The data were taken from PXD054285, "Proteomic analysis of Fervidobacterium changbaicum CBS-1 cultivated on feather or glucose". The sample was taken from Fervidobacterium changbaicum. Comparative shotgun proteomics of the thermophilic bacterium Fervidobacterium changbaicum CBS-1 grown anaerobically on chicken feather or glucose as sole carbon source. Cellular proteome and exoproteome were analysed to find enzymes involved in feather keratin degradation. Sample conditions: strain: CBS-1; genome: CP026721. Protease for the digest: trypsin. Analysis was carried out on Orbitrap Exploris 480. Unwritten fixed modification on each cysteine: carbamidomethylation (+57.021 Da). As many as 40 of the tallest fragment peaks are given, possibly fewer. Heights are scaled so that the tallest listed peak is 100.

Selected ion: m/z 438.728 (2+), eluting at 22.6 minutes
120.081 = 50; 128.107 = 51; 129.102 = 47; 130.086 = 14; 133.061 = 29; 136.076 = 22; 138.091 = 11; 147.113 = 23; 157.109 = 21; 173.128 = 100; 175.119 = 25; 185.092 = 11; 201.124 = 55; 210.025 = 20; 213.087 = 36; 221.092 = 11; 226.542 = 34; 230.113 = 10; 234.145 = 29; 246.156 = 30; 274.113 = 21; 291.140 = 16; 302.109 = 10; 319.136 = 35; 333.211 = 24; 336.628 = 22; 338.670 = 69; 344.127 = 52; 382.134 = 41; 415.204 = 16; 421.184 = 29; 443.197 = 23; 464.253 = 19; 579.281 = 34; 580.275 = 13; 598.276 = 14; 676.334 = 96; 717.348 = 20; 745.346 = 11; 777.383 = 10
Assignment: VTPDMVSK
Probability: 99%
Molecular formula: C37H65N9O13S | Monoisotopic mass: 875.4423 Da | Share of listed intensity explained: 49% | Backbone bonds with an ion: 7 of 7 | Protein match: NAD(P)H-dependent oxidoreductase subunit E (CBS1_03045, A0ABX5QRU8) | Neutral mass: 875.441 Da | Order taken from the database: none
Annotation: 129.102 y1-H2O, 130.086 y1-NH3, 147.113 y1, 173.128 a2, 201.124 b2, 234.145 y2, 333.211 y3, 338.670 y6²⁺, 344.127 int. PDM, 443.197 int. PDMV, 464.253 y4, 579.281 y5, 676.334 y6, 777.383 y7